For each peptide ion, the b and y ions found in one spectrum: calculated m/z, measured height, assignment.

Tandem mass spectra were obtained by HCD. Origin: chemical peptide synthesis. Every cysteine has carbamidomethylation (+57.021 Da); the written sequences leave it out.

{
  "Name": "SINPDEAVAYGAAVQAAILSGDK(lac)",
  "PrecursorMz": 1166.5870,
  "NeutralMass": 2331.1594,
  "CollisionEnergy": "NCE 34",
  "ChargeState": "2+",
  "mass": [201.123,315.166,334.161,391.182,478.214,591.298,704.383,727.326,775.420,826.394,846.457,974.515,1073.584,1144.621,1215.658,1272.679,1435.743,1506.780,1605.848,1628.792],
  "h": [39,17,17,23,62,51,48,18,43,12,47,42,29,48,27,87,81,100,30,13],
  "ion": ["b2","b3","y2","y3","y4","y5","y6","b7","y7","b8","y8","y9","y10","y11","y12","y13","y14","y15","y16","b17"]
}

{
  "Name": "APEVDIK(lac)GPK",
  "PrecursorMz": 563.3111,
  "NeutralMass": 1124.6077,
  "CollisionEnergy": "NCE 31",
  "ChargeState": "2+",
  "mass": [147.113,169.097,244.166,298.140,301.187,307.697,397.208,413.221,414.745,501.303,512.235,527.793,614.387,729.414,825.435,828.483,882.457,957.525,1054.578],
  "h": [20,42,13,19,23,1,4,1,1,18,4,100,10,33,1,49,1,43,6],
  "ion": ["y1","b2","y2","b3","y3","y5++","b4","b7++","y7++","y4","b5","y9++","y5","y6","b7","y7","b8","y8","y9"]
}

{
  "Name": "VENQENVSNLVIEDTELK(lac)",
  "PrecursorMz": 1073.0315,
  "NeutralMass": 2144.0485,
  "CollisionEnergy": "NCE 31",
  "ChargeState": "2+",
  "mass": [229.118,343.161,471.220,562.308,600.262,677.335,714.305,806.378,813.374,901.955,919.462,1014.449,1018.530,1023.497,1127.533,1131.614,1226.601,1245.657,1332.689,1431.758,1545.801,1916.945],
  "h": [62,23,31,25,32,31,18,24,11,2,73,11,34,3,1,12,10,29,100,38,22,5],
  "ion": ["b2","b3","b4","y4","b5","y5","b6","y6","b7","y15++","y7","b9","y8","y17++","b10","y9","b11","y10","y11","y12","y13","y16"]
}

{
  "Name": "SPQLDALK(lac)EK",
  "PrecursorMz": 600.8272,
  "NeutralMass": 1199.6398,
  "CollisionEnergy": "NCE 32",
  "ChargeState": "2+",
  "mass": [147.113,185.092,276.155,313.151,388.213,426.235,476.271,508.785,541.262,557.311,589.356,612.299,660.393,775.420,888.504,1016.562,1113.615],
  "h": [42,71,38,28,2,6,55,4,15,100,15,7,17,54,70,35,1],
  "ion": ["y1","b2","y2","b3","y6++","b4","y3","y8++","b5","y9++","y4","b6","y5","y6","y7","y8","y9"]
}

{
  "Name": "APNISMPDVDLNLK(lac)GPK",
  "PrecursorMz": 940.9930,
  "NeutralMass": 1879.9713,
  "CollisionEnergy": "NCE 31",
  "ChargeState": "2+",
  "mass": [147.113,169.097,244.166,283.140,301.187,396.224,483.256,501.303,634.348,728.430,790.903,819.414,826.376,841.514,905.474,956.541,1055.609,1153.556,1170.636,1267.599,1267.689,1398.730,1485.762,1598.846,1637.820,1712.889,1734.873],
  "h": [37,42,10,41,14,14,17,12,7,6,1,1,6,9,12,7,3,1,3,1,100,12,33,1,1,7,2],
  "ion": ["y1","b2","y2","b3","y3","b4","b5","y4","y11++","y6","b14++","b15++","b8","y7","y16++","y8","y9","b11","y10","b12","y11","y12","y13","y14","b15","y15","b16"]
}

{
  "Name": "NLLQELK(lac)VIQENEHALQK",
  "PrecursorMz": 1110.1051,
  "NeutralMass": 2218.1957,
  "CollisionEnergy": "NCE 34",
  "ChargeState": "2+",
  "mass": [147.113,228.134,341.218,388.255,459.293,469.277,596.352,598.320,711.404,725.394,839.437,911.520,968.480,1096.538,1209.622,1308.691,1508.807,1621.891,1750.933],
  "h": [11,100,77,18,27,19,40,41,19,14,29,14,26,37,77,56,38,19,23],
  "ion": ["y1","b2","b3","y3","y4","b4","y5","b5","b6","y6","y7","b7","y8","y9","y10","y11","y12","y13","y14"]
}

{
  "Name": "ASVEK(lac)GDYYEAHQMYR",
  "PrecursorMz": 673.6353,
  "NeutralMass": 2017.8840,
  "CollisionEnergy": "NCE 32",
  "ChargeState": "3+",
  "mass": [159.076,175.119,235.115,258.145,294.155,299.144,338.182,367.674,387.187,403.192,467.714,469.223,543.243,549.245,587.304,597.281,630.777,644.325,688.290,716.801,734.340,775.842,805.377,816.859,881.380,930.915,934.420,974.431,1085.479,1097.483,1260.547,1375.574,1432.595,1632.711],
  "h": [30,67,1,21,27,11,10,2,28,9,12,16,5,21,7,41,20,1,14,100,39,1,46,71,20,3,42,3,1,36,11,6,16,2],
  "ion": ["b2","y1","y3++","b3","b5++","y4++","y2","y5++","b4","y6++","y7++","y3","b9++","y8++","b5","y4","y9++","b6","y10++","y11++","y5","b13++","y6","y12++","y13++","y14++","y7","y15++","b9","y8","y9","y10","y11","y12"]
}

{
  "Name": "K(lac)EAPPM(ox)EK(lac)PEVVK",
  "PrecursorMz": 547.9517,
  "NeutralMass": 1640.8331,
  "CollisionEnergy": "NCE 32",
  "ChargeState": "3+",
  "mass": [147.113,173.128,246.181,249.632,286.176,298.158,330.166,345.250,371.676,401.203,436.197,474.292,498.256,571.345,572.800,742.344,748.371,771.461,871.387,900.504,1047.539,1071.503,1144.592],
  "h": [59,96,11,9,9,14,23,10,8,50,19,12,41,100,4,4,6,14,14,29,1,8,3],
  "ion": ["y1","y3++","y2","b4++","y5++","b5++","b2","y3","b6++","b3","b7++","y4","b4","y5","y9++","b6","b12++","y6","b7","y7","y8","b8","y9"]
}